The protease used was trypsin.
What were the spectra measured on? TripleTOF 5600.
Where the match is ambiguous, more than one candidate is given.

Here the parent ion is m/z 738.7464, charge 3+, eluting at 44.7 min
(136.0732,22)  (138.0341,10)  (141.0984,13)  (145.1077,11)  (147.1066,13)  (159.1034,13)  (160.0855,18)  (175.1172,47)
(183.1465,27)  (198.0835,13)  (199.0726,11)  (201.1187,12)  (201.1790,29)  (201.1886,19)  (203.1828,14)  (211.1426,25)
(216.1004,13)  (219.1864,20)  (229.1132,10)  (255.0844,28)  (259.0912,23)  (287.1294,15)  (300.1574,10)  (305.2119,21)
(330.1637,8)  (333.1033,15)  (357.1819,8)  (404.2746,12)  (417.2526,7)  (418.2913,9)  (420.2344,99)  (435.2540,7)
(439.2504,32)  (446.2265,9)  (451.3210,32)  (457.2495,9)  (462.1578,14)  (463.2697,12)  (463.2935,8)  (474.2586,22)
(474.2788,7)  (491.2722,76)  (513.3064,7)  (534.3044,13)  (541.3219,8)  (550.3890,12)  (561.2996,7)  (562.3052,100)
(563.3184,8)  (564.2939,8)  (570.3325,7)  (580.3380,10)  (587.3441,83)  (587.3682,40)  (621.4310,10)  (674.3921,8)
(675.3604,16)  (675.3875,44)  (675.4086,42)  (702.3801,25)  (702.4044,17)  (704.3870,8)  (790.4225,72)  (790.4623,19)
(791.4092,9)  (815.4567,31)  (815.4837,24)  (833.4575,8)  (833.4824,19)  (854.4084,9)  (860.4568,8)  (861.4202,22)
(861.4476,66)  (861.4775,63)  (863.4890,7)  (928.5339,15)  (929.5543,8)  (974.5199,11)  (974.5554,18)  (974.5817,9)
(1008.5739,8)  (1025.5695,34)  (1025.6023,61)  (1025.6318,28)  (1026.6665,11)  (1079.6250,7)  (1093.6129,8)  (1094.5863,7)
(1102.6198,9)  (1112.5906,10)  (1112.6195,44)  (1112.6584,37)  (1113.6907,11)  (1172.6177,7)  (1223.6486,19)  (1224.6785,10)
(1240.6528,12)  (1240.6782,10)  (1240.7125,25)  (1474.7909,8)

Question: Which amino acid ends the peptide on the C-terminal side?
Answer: Arginine [R].

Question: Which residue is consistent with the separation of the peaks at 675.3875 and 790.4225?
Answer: The two peaks differ by 115.0350; this matches asparagine (N) with deamidation, residue mass 115.0269.

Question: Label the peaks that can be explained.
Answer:
562.3052: b3
420.2344: b1
587.3441: y5
491.2722: b2
790.4225: b5
861.4476: b6
1025.6023: y9
175.1172: y1
1112.6195: y10
675.3875: b4
439.2504: PLLD internal
815.4567: y7
183.1465: PL-CO internal
702.3801: y6
211.1426: PL internal
474.2586: y4
305.2119: cleaved tag
1223.6486: y11-NH3
974.5554: b7
928.5339: y8
287.1294: y2-NH3
534.3044: a3
463.2697: a2
1240.6782: y11
457.2495: y4-NH3
1102.6198: b8
833.4575: a6
704.3870: y13-NH3 2+
1008.5739: y9-NH3
513.3064: y9 2+
417.2526: y3
1172.6177: b9-NH3
570.3325: y5-NH3

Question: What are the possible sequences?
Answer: (+304.21)-DAALN(+0.98)AIQSPLLDIGIER [99%]

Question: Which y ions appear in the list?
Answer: y1, y3, y4, y5, y6, y7, y8, y9, y10 and y11.

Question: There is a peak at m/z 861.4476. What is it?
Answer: The ion observed at m/z 861.4476 is b6. It represents the first 6 residues (DAALNA), charge 1+.